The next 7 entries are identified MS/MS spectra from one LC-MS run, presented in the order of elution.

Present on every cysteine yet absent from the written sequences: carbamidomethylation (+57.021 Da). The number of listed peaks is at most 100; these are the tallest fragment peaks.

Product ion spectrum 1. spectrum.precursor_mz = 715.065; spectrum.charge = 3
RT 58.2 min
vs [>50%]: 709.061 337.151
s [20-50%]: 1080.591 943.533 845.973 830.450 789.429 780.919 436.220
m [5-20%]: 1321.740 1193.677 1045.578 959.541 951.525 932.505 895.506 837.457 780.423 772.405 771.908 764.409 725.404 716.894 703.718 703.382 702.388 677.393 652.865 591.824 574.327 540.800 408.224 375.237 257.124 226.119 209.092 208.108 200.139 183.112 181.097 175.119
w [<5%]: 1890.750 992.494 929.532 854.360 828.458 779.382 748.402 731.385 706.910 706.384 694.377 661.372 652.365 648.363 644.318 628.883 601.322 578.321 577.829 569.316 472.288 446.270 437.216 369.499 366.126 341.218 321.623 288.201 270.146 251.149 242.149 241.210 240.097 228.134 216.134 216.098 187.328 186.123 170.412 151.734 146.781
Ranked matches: {"QPQVLQQQLHLQQQASLR": "confident, 99%"}
Chemical formula: C92H155N31O28
Bond coverage: 16 of 17
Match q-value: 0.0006
Assignments: 175.119 (y1) | 288.201 (y2) | 375.237 (y3) | 446.270 (y4) | 574.327 (y5) | 702.388 (y6) | 830.450 (y7) | 943.533 (y8) | 1080.591 (y9) | 540.800 (y9^2+) | 1193.677 (y10) | 1321.740 (y11) | 661.372 (y11^2+) | 725.404 (y12^2+) | 789.429 (y13^2+) | 845.973 (y14^2+) | 895.506 (y15^2+) | 959.541 (y16^2+) | 226.119 (b2) | 652.365 (y11-H2O^2+) | 652.865 (y11-NH3^2+) | 716.894 (y12-NH3^2+) | 780.423 (y13-H2O^2+) | 780.919 (y13-NH3^2+) | 837.457 (y14-NH3^2+) | 208.108 (b2-H2O) | 209.092 (b2-NH3) | 337.151 (b3-NH3) | 436.220 (b4-NH3) | 932.505 (b8-H2O) | 1045.578 (b9-H2O) | 591.824 (b10-H2O^2+) | 648.363 (b11-H2O^2+) | 709.061 (prec-H2O^3+) | 200.139 (internal-QV-CO) | 228.134 (internal-QV) | 242.149 (internal-LQ) | 251.149 (internal-LH) | 257.124 (internal-QQ) | 341.218 (internal-QVL)

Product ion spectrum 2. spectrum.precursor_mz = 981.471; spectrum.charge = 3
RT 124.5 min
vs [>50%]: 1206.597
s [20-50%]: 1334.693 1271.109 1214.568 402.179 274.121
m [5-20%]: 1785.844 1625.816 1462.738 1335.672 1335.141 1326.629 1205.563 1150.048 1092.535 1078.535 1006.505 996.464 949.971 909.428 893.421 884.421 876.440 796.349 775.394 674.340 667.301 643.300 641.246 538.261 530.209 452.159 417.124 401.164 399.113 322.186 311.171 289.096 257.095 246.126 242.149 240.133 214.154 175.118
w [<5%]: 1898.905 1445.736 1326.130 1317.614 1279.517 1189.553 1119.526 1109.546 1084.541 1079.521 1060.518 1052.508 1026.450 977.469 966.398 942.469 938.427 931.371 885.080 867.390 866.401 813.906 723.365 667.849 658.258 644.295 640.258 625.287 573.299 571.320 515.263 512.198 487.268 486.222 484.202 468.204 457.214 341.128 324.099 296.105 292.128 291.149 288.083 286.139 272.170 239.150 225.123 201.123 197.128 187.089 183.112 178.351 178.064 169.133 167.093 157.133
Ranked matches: {"LCQIEDGDIICYQKPLSIEESEFR": "confident, 99%"}
Chemical formula: C127H200N32O44S2
Bond coverage: 20 of 23
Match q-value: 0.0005
Assignments: 175.118 (y1) | 322.186 (y2) | 538.261 (y4) | 667.301 (y5) | 796.349 (y6) | 909.428 (y7) | 996.464 (y8) | 1109.546 (y9) | 1206.597 (y10) | 1334.693 (y11) | 667.849 (y11^2+) | 1462.738 (y12) | 1625.816 (y13) | 1785.844 (y14) | 893.421 (y14^2+) | 1898.905 (y15) | 949.971 (y15^2+) | 1006.505 (y16^2+) | 1092.535 (y18^2+) | 1150.048 (y19^2+) | 1214.568 (y20^2+) | 1271.109 (y21^2+) | 1335.141 (y22^2+) | 274.121 (b2) | 402.179 (b3) | 515.263 (b4) | 931.371 (b8) | 1445.736 (y12-NH3) | 723.365 (y12-NH3^2+) | 884.421 (y14-H2O^2+) | 1205.563 (y20-H2O^2+) | 1326.130 (y22-H2O^2+) | 1326.629 (y22-NH3^2+) | 1026.450 (b9-H2O) | 246.126 (a2) | 487.268 (a4) | 183.112 (internal-LS-H2O) | 201.123 (internal-LS) | 214.154 (internal-QI-CO) | 242.149 (internal-QI) | 286.139 (internal-GDI) | 288.083 (internal-DGD) | 289.096 (internal-CQ) | 292.128 (internal-YQ) | 296.105 (internal-CY-CO) | 324.099 (internal-CY) | 401.164 (internal-DGDI) | 417.124 (internal-EDGD) | 452.159 (internal-CYQ)

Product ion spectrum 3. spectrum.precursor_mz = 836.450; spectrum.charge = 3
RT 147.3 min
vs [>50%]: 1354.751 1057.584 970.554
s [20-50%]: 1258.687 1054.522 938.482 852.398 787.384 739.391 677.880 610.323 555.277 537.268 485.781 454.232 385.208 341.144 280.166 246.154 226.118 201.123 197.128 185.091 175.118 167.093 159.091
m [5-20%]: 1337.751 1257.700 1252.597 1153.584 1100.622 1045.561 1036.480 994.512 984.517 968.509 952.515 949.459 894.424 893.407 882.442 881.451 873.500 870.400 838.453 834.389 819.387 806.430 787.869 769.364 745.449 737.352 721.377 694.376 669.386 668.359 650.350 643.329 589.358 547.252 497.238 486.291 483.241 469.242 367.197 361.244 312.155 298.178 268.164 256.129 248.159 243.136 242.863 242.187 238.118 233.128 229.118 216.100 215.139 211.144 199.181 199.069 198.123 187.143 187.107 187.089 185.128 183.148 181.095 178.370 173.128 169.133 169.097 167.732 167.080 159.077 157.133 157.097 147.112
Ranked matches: {"WEPQDLTLAVPSLSPQGVDLLTK": "confident, 99%"}
Chemical formula: C114H183N27O36
Bond coverage: 12 of 22
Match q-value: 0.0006
Assignments: 147.112 (y1) | 248.159 (y2) | 361.244 (y3) | 589.358 (y5) | 745.449 (y7) | 873.500 (y8) | 970.554 (y9) | 485.781 (y9^2+) | 1057.584 (y10) | 1257.700 (y12) | 1354.751 (y13) | 677.880 (y13^2+) | 870.400 (b7) | 1054.522 (b9) | 1153.584 (b10) | 268.164 (internal-AVP) | 280.166 (internal-PSL-H2O) | 298.178 (internal-PSL) | 341.144 (internal-PQD) | 385.208 (internal-PSLS) | 454.232 (internal-PQDL) | 497.238 (internal-PQGVD) | 555.277 (internal-PQDLT) | 668.359 (internal-PQDLTL) | 159.091 (Imm-W)

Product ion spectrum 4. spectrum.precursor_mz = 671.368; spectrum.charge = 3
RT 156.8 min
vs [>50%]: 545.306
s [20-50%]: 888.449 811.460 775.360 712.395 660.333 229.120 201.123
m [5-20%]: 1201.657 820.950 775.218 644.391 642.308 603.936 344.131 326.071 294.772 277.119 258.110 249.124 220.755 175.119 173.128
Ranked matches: {"VELEQLVISILDDPSVSR": "probable, 90%"}
Chemical formula: C88H150N22O31
Bond coverage: 8 of 17
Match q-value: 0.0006
Assignments: 175.119 (y1) | 545.306 (y5) | 660.333 (y6) | 775.360 (y7) | 888.449 (y8) | 1201.657 (y11) | 229.120 (b2) | 712.395 (b6) | 811.460 (b7) | 201.123 (a2) | 258.110 (internal-EQ)

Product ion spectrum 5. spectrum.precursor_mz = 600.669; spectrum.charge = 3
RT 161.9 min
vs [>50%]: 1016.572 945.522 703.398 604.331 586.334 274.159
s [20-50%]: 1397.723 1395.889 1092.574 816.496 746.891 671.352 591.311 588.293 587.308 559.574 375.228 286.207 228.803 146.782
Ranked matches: {"VNALLCLAELVQTLDK": "probable, 90%"}
Chemical formula: C79H138N20O25S
Bond coverage: 7 of 15
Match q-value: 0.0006
Assignments: 375.228 (y3) | 604.331 (y5) | 703.398 (y6) | 816.496 (y7) | 945.522 (y8) | 1016.572 (y9) | 671.352 (b6) | 587.308 (y5-NH3)

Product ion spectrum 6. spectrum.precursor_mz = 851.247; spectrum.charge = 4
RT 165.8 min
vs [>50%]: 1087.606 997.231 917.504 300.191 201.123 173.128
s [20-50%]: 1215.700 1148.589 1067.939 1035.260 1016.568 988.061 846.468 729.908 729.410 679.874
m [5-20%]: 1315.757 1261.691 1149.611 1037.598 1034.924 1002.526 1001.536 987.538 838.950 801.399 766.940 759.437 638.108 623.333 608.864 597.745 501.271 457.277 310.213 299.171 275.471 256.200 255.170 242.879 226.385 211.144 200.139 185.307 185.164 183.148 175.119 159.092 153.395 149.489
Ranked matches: {"SLVLPVETFRATVFPLVFAVKAVASGSVEVIR": "probable, 90%"}
Chemical formula: C160H261N39O42
Bond coverage: 11 of 31
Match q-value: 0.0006
Assignments: 175.119 (y1) | 759.437 (y7) | 846.468 (y8) | 917.504 (y9) | 1016.568 (y10) | 1087.606 (y11) | 1215.700 (y12) | 766.940 (y15^2+) | 997.231 (y28^3+) | 1034.924 (y29^3+) | 1067.939 (y30^3+) | 201.123 (b2) | 300.191 (b3) | 173.128 (a2) | 183.148 (internal-LP-CO) | 200.139 (internal-KA) | 211.144 (internal-LP) | 310.213 (internal-VLP) | 457.277 (internal-VFPL) | 1035.260 (y29^3+ iso1)

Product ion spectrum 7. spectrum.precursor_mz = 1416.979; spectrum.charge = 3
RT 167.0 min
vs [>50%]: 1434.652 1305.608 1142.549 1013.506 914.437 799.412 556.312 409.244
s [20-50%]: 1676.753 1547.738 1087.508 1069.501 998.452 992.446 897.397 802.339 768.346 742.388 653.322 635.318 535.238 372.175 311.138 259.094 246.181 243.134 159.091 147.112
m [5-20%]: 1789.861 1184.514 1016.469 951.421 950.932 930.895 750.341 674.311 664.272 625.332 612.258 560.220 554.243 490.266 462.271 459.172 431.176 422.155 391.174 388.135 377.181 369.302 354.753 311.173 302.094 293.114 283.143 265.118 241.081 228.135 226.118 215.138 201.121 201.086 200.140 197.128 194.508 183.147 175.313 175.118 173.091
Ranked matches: {"FGTALYDFTAGGDDELNLTAEEELEIEYEVDGWFYVK": "confident, 99%"}
Chemical formula: C195H274N40O67
Bond coverage: 18 of 36
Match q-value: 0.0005
Assignments: 147.112 (y1) | 246.181 (y2) | 409.244 (y3) | 556.312 (y4) | 742.388 (y5) | 799.412 (y6) | 914.437 (y7) | 1013.506 (y8) | 1142.549 (y9) | 1305.608 (y10) | 1434.652 (y11) | 1547.738 (y12) | 1789.861 (y14) | 377.181 (b4) | 490.266 (b5) | 653.322 (b6) | 1016.469 (b9) | 1087.508 (b10) | 635.318 (b6-H2O) | 750.341 (b7-H2O) | 998.452 (b9-H2O) | 1069.501 (b10-H2O) | 462.271 (a5) | 625.332 (a6) | 173.091 (internal-TA) | 197.128 (internal-LT-H2O) | 200.140 (internal-LN-CO) | 201.086 (internal-AE) | 215.138 (internal-LT) | 228.135 (internal-LN) | 241.081 (internal-EE-H2O) | 243.134 (internal-EL) | 259.094 (internal-EE) | 265.118 (internal-EY-CO) | 283.143 (internal-FY-CO) | 293.114 (internal-EY) | 311.138 (internal-FY) | 372.175 (internal-EEL) | 388.135 (internal-EEE) | 391.174 (internal-GWF) | 422.155 (internal-EYE) | 431.176 (internal-TAEE) | 459.172 (internal-AEEE) | 535.238 (internal-EIEY) | 159.091 (Imm-W)

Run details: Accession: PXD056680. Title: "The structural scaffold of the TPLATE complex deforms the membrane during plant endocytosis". In terms of species, the sample is from Arabidopsis thaliana. The peptides result from digestion with trypsin.